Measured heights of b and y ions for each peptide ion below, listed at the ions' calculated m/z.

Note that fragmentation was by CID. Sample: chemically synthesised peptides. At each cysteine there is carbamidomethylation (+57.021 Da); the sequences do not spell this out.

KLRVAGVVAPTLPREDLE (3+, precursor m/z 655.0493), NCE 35
261.145 <2> = y2
362.745 <4> = b7(2+)
376.171 <1> = y3
379.688 <3> = y6(2+)
398.287 <18> = b3
412.279 <16> = b8(2+)
436.230 <2> = y7(2+)
447.798 <88> = b9(2+)
496.324 <10> = b10(2+)
497.356 <4> = b4
535.280 <100> = y9(2+)
546.848 <9> = b11(2+)
568.393 <10> = b5
570.798 <25> = y10(2+)
603.390 <44> = b12(2+)
620.333 <2> = y11(2+)
625.414 <3> = b6
724.483 <12> = b7
729.967 <2> = b14(2+)
758.368 <66> = y6
794.488 <2> = b15(2+)
823.551 <28> = b8
852.002 <7> = b16(2+)
861.481 <2> = y16(2+)
871.452 <11> = y7
894.588 <77> = b9
908.544 <35> = b17(2+)
918.023 <6> = y17(2+)
972.500 <9> = y8
1069.552 <75> = y9
1140.589 <7> = y10

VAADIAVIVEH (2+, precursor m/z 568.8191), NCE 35
171.113 <6> = b2
242.150 <5> = b3
285.119 <5> = y2
357.177 <15> = b4
384.188 <35> = y3
390.734 <1> = y7(2+)
448.248 <2> = y8(2+)
470.261 <43> = b5
483.766 <8> = y9(2+)
497.272 <52> = y4
519.285 <8> = y10(2+)
541.298 <57> = b6
596.340 <46> = y5
640.366 <28> = b7
667.377 <100> = y6
753.451 <29> = b8
780.461 <22> = y7
852.519 <8> = b9
895.488 <19> = y8
966.525 <59> = y9
981.562 <8> = b10
1037.563 <6> = y10

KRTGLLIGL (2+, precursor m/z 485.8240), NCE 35
189.123 <13> = y2
285.203 <5> = b2
302.207 <10> = y3
335.224 <13> = b6(2+)
386.251 <2> = b3
391.766 <100> = b7(2+)
415.292 <2> = y4
420.277 <21> = b8(2+)
443.272 <1> = b4
528.376 <2> = y5
556.357 <16> = b5
669.441 <61> = b6
686.445 <2> = y7
782.525 <29> = b7
839.546 <6> = b8
842.546 <3> = y8